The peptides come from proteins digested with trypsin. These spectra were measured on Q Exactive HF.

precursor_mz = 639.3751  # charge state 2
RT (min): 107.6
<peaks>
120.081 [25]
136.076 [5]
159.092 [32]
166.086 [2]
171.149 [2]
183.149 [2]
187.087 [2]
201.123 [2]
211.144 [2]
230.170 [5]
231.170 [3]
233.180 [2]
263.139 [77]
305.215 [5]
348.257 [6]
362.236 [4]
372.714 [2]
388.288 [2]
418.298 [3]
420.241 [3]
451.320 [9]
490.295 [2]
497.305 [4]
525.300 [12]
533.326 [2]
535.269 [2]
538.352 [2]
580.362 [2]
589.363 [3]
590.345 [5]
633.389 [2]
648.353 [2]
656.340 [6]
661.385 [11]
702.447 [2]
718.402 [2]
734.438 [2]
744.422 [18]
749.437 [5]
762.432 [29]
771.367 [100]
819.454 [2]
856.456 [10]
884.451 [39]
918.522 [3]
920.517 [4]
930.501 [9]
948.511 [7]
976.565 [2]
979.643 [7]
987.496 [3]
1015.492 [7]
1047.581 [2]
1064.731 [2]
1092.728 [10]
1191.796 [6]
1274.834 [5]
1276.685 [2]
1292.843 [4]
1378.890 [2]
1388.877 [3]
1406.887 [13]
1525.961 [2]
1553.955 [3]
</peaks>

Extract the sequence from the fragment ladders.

The precursor at m/z 639.3751, charge 2+, has a neutral mass of 1276.736 Da.

We read the b series from the N-terminus, starting from a proton (1.007):
b1 420.241: +419.234 = D with the terminal +304.21
b2 533.326: +113.085 = L/I
b3 590.345: +57.019 = G
b4 661.385: +71.040 = A
b5 762.432: +101.047 = T
b6 948.511: +186.079 = W
b7 1047.581: +99.070 = V
Step from the final b ion to the whole peptide (MH+ - H2O): 212.15 = a gap that could be L/I + V

Partial sequence: (tmtpro)-DLGATWV{212.15}. I and L are not distinguished.

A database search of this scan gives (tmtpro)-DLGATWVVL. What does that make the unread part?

The gap of 212.15 is VL, calculated 212.152.
Its calculated mass is 1276.735 Da, and the precursor gives 1276.736.

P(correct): 0.99
Assigned peaks: 231.170: y2 | 420.241: b1 | 533.326: b2 | 590.345: b3 | 661.385: b4 | 762.432: b5 | 948.511: b6 | 1047.581: b7 | 744.422: b5-H2O | 930.501: b6-H2O | 633.389: a4 | 734.438: a5 | 920.517: a6 | 159.092: imm. W | 305.215: intact tag